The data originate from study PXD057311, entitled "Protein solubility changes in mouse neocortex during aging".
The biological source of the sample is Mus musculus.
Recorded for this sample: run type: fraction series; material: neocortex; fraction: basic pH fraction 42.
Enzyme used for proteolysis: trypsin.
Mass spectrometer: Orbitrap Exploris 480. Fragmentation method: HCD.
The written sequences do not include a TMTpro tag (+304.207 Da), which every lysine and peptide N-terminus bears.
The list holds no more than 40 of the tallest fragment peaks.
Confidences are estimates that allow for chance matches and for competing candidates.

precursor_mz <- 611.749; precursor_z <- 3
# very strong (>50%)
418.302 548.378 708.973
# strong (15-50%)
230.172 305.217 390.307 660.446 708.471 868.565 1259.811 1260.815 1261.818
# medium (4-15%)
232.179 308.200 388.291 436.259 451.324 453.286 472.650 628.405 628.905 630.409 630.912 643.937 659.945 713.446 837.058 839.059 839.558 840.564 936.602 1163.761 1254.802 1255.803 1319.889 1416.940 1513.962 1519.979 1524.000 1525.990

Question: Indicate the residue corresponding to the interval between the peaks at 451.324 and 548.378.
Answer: Peak-to-peak difference 97.054; matches proline (P), residue mass 97.053.

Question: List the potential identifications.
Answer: {"LPPIQKPK": "secure"}

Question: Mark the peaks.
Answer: y1 = 451.32, y2 = 548.38, y6++ = 659.95, y7++ = 708.47, y7+++ = 472.65, b1 = 418.30, a1 = 390.31, internal PPI = 308.20, internal PPIQ = 436.26, internal PPIQK = 868.57, intact tag = 305.22